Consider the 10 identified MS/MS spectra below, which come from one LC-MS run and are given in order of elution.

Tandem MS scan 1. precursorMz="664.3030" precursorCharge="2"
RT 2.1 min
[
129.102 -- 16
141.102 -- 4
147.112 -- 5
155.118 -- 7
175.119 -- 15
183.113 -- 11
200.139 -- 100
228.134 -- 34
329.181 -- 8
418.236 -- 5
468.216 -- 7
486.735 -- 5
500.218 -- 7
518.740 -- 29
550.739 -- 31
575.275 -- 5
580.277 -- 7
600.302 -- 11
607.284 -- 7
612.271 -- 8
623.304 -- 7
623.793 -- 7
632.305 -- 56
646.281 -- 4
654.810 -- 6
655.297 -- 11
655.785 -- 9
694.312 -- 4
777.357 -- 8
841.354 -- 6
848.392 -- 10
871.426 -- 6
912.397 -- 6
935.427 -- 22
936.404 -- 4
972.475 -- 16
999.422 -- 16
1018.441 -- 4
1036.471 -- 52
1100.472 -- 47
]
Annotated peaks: 175.119 -> y1, 418.236 -> y3, 694.312 -> y5, 841.354 -> y6, 912.397 -> y7, 999.422 -> y8, 500.218 -> y8 2+, 1100.472 -> y9, 550.739 -> y9 2+, 607.284 -> y10 2+, 228.134 -> b2, 329.181 -> b3, 777.357 -> y6-CH4SO, 848.392 -> y7-CH4SO, 935.427 -> y8-CH4SO, 468.216 -> y8-CH4SO 2+, 1036.471 -> y9-CH4SO, 518.740 -> y9-CH4SO 2+, 200.139 -> a2, 632.305 -> precursor-CH4SO 2+, 655.297 -> precursor-H2O 2+, 655.785 -> precursor-NH3 2+
Hits:
#1 NITSAM(+15.99)M(+15.99)EKDR (prob. 0.99)
Molecular formula: C51H90N16O21S2; Monoisotopic mass: 1326.5908 Da; Precursor error: +0.5 ppm; Matched intensity: 79%

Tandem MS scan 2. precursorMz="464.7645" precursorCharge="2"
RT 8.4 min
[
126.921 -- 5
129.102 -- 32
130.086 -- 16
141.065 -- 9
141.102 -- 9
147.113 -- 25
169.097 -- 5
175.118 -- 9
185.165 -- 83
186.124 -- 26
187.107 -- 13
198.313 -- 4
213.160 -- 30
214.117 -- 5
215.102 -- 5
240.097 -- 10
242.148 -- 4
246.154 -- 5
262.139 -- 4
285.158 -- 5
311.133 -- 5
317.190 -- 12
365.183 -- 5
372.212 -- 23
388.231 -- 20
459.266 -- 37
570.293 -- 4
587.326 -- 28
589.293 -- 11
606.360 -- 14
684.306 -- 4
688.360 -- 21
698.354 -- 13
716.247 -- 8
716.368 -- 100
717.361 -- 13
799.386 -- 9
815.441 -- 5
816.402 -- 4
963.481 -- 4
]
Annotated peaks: 175.118 -> y1, 246.154 -> y2, 317.190 -> y3, 388.231 -> y4, 459.266 -> y5, 587.326 -> y6, 716.368 -> y7, 815.441 -> y8, 213.160 -> b2, 570.293 -> y6-NH3, 698.354 -> y7-H2O, 185.165 -> a2, 214.117 -> internal-AAA, 285.158 -> internal-AAAA
Hits:
#1 LVEQAAAAR (prob. 0.99)
Molecular formula: C39H69N13O13; Monoisotopic mass: 927.5138 Da; Precursor error: +0.7 ppm; Matched intensity: 55%

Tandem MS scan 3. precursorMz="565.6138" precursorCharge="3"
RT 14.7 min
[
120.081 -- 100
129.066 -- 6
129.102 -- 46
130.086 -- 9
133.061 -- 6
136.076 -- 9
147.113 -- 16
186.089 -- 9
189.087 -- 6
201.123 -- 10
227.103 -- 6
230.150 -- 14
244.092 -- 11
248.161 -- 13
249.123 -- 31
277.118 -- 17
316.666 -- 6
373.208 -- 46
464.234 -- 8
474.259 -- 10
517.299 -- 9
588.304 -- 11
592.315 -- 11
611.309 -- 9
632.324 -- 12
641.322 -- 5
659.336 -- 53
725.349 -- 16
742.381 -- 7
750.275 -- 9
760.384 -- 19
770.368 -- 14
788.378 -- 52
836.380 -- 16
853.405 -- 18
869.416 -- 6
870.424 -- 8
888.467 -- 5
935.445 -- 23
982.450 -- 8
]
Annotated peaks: 147.113 -> y1, 373.208 -> y3, 474.259 -> y4, 588.304 -> y5, 659.336 -> y6, 788.378 -> y7, 935.445 -> y8, 230.150 -> b2, 517.299 -> b5, 632.324 -> b6, 316.666 -> b6 2+, 760.384 -> b7, 129.102 -> y1-H2O, 130.086 -> y1-NH3, 641.322 -> y6-H2O, 770.368 -> y7-H2O, 186.089 -> internal-AN, 189.087 -> internal-ST, 201.123 -> internal-TV, 227.103 -> internal-PE, 244.092 -> internal-DQ, 249.123 -> internal-FE-CO, 277.118 -> internal-FE, 120.081 -> immonium F
Hits:
#1 TKSTVDQFEANTPEK (prob. 0.99)
Molecular formula: C72H115N19O28; Monoisotopic mass: 1693.8159 Da; Precursor error: +2.2 ppm; Matched intensity: 78%

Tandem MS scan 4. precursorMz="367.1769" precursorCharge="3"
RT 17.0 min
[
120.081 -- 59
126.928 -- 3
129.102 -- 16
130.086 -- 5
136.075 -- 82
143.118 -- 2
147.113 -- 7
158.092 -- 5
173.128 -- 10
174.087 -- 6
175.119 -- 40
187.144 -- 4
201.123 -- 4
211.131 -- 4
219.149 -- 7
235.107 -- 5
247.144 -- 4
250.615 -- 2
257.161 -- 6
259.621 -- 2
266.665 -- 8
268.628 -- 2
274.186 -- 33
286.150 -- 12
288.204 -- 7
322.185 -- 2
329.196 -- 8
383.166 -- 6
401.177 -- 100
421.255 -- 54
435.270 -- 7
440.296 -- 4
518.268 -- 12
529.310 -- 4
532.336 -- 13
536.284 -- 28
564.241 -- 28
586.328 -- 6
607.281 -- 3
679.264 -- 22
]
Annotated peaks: 175.119 -> y1, 274.186 -> y2, 421.255 -> y3, 211.131 -> y3 2+, 536.284 -> y4, 286.150 -> b2, 401.177 -> b3, 564.241 -> b4, 679.264 -> b5, 158.092 -> y1-NH3, 257.161 -> y2-NH3, 518.268 -> y4-H2O, 383.166 -> b3-H2O, 219.149 -> internal-FV-CO, 247.144 -> internal-FV, 120.081 -> immonium F, 136.075 -> immonium Y
Hits:
#1 REDYDFVR (prob. 0.99)
Molecular formula: C48H70N14O16; Monoisotopic mass: 1098.5094 Da; Precursor error: -0.5 ppm; Matched intensity: 80%

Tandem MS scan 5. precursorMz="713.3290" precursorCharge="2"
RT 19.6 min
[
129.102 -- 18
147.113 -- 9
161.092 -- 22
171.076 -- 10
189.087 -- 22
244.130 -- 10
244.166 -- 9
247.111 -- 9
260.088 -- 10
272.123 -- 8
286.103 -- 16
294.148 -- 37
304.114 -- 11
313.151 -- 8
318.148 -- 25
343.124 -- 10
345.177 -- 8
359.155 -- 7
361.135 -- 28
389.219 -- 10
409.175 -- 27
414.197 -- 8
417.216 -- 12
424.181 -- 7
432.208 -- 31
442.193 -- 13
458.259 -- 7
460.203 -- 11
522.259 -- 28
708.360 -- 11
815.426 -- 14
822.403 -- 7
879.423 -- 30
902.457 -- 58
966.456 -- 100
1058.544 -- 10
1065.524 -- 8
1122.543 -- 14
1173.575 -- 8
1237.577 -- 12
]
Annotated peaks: 147.113 -> y1, 294.148 -> y2, 409.175 -> y3, 522.259 -> y4, 708.360 -> y6, 822.403 -> y7, 879.423 -> y8, 966.456 -> y9, 1065.524 -> y10, 1122.543 -> y11, 1237.577 -> y12, 189.087 -> b2, 304.114 -> b3, 361.135 -> b4, 460.203 -> b5, 129.102 -> y1-H2O, 345.177 -> y3-CH4SO, 458.259 -> y4-CH4SO, 815.426 -> y8-CH4SO, 902.457 -> y9-CH4SO, 1058.544 -> y11-CH4SO, 1173.575 -> y12-CH4SO, 171.076 -> b2-H2O, 286.103 -> b3-H2O, 343.124 -> b4-H2O, 442.193 -> b5-H2O, 161.092 -> a2, 432.208 -> a5, 244.130 -> internal-GVS, 260.088 -> internal-SDG, 272.123 -> internal-DGV, 359.155 -> internal-SDGV
Hits:
#1 TSDGVSGNSVLDM(+15.99)K (prob. 0.99)
Molecular formula: C56H96N16O25S; Monoisotopic mass: 1424.6453 Da; Precursor error: -1.3 ppm; Matched intensity: 88%

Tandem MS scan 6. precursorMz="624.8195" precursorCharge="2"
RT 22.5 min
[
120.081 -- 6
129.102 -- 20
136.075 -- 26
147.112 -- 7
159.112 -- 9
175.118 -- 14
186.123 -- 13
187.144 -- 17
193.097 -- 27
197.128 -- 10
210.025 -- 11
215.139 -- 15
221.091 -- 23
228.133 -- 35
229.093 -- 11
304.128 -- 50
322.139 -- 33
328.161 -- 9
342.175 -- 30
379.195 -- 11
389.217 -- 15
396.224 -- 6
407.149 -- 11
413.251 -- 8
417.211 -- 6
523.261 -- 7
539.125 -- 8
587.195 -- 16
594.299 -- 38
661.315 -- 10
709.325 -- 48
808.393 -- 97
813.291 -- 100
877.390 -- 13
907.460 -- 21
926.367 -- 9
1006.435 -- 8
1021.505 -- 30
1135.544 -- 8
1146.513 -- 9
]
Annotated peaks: 175.118 -> y1, 523.261 -> y4, 594.299 -> y5, 709.325 -> y6, 808.393 -> y7, 907.460 -> y8, 1021.505 -> y9, 1135.544 -> y10, 228.133 -> b2, 342.175 -> b3, 229.093 -> internal-NN, 328.161 -> internal-NNV, 136.075 -> immonium Y
Hits:
#1 INNVVDAYNAR (prob. 0.99)
Molecular formula: C53H85N17O18; Monoisotopic mass: 1247.6258 Da; Precursor error: -1.1 ppm; Matched intensity: 44%

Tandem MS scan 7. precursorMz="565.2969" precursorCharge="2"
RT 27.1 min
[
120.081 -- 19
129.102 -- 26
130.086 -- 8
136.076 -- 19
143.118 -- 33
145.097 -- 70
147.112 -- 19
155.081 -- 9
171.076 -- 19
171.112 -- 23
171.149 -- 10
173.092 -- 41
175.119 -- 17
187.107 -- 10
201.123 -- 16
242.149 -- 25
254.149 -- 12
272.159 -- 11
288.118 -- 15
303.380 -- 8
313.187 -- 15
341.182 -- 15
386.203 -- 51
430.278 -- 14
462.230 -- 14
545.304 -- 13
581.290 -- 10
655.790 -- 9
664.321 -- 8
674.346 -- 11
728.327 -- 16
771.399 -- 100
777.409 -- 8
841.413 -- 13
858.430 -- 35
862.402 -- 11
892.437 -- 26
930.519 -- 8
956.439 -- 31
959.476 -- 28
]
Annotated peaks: 175.119 -> y1, 430.278 -> y4, 545.304 -> y5, 674.346 -> y6, 771.399 -> y7, 386.203 -> y7 2+, 858.430 -> y8, 959.476 -> y9, 171.112 -> b2, 272.159 -> b3, 254.149 -> b3-H2O, 341.182 -> b4-H2O, 143.118 -> a2
Hits:
#1 GLTSPEDLAAR (prob. 0.99)
Molecular formula: C47H80N14O18; Monoisotopic mass: 1128.5775 Da; Precursor error: +1.5 ppm; Matched intensity: 43%

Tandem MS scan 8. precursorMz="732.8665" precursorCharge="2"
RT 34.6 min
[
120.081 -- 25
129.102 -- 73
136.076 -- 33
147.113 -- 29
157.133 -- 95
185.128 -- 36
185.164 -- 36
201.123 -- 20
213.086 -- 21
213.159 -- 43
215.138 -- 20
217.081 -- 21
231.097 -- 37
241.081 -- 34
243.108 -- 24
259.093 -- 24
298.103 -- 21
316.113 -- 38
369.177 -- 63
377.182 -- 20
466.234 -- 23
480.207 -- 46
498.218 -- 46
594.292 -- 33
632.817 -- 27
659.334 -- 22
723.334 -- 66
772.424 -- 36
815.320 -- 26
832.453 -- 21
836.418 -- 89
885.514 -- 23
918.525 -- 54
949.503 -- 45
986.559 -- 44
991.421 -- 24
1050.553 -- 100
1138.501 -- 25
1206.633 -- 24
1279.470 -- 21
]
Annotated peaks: 147.113 -> y1, 466.234 -> y4, 594.292 -> y5, 723.334 -> y6, 836.418 -> y7, 949.503 -> y8, 1050.553 -> y9, 1206.633 -> y11, 259.093 -> b2, 316.113 -> b3, 129.102 -> y1-H2O, 377.182 -> y3-H2O, 772.424 -> y7-CH4SO, 986.559 -> y9-CH4SO, 659.334 -> y12-H2O 2+, 241.081 -> b2-H2O, 298.103 -> b3-H2O, 498.218 -> b5-H2O, 231.097 -> a2, 201.123 -> internal-VT, 215.138 -> internal-TL
Hits:
#1 EEGVTLLEQAM(+15.99)TK (prob. 0.99)
Molecular formula: C61H105N15O24S; Monoisotopic mass: 1463.7178 Da; Precursor error: +0.5 ppm; Matched intensity: 56%

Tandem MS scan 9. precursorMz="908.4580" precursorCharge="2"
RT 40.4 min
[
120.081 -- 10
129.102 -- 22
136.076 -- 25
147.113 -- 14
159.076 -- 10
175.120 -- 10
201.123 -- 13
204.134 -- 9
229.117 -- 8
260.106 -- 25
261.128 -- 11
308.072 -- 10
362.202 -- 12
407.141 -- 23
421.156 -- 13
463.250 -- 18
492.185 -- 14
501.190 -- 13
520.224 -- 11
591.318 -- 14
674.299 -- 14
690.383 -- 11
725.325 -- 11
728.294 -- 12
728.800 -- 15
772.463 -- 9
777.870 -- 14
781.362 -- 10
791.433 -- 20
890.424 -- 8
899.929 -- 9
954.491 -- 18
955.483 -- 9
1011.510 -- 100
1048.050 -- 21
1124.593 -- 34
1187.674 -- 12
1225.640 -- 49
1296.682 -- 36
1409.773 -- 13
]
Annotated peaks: 147.113 -> y1, 362.202 -> y4, 463.250 -> y5, 591.318 -> y6, 690.383 -> y7, 791.433 -> y8, 954.491 -> y9, 1011.510 -> y10, 1124.593 -> y11, 1225.640 -> y12, 1296.682 -> y13, 1409.773 -> y14, 260.106 -> b2, 407.141 -> b3, 520.224 -> b4, 129.102 -> y1-H2O, 201.123 -> y2-NH3, 674.299 -> b6-H2O, 899.929 -> precursor-NH3 2+, 261.128 -> internal-M(+15.99)L, 308.072 -> internal-C(+57.02)M(+15.99), 421.156 -> internal-C(+57.02)M(+15.99)L, 136.076 -> immonium Y
Hits:
#1 VC(+57.02)M(+15.99)LATLGYTVQTSGAK (prob. 0.90)
Molecular formula: C77H130N20O26S2; Monoisotopic mass: 1814.8907 Da; Precursor error: +5.9 ppm; Matched intensity: 72%

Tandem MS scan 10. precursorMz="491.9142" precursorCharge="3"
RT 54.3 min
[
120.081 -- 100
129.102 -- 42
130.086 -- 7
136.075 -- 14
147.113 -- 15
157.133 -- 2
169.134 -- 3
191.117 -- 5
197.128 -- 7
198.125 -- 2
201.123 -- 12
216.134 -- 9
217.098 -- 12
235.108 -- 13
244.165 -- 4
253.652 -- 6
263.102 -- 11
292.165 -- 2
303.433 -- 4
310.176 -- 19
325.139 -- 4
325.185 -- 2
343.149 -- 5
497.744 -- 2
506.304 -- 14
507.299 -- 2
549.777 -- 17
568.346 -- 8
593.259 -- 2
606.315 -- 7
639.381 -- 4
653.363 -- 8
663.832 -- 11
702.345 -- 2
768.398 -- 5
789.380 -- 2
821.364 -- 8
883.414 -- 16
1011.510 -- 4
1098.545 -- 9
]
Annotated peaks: 147.113 -> y1, 310.176 -> y2, 253.652 -> y4 2+, 653.363 -> y5, 768.398 -> y6, 883.414 -> y7, 1011.510 -> y8, 1098.545 -> y9, 549.777 -> y9 2+, 606.315 -> y10 2+, 663.832 -> y11 2+, 263.102 -> b2, 821.364 -> b7, 129.102 -> y1-H2O, 130.086 -> y1-NH3, 292.165 -> y2-H2O, 497.744 -> y8-NH3 2+, 235.108 -> a2, 169.134 -> internal-PV-CO, 197.128 -> internal-PV, 198.125 -> internal-SK-H2O, 201.123 -> internal-IS, 216.134 -> internal-SK, 120.081 -> immonium F, 136.075 -> immonium Y
Hits:
#1 FDISKDDFPVYK (prob. 0.99)
Molecular formula: C70H100N14O21; Monoisotopic mass: 1472.7187 Da; Precursor error: +1.4 ppm; Matched intensity: 83%

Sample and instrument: Enzyme used for proteolysis: trypsin. Method used for fragmentation: HCD.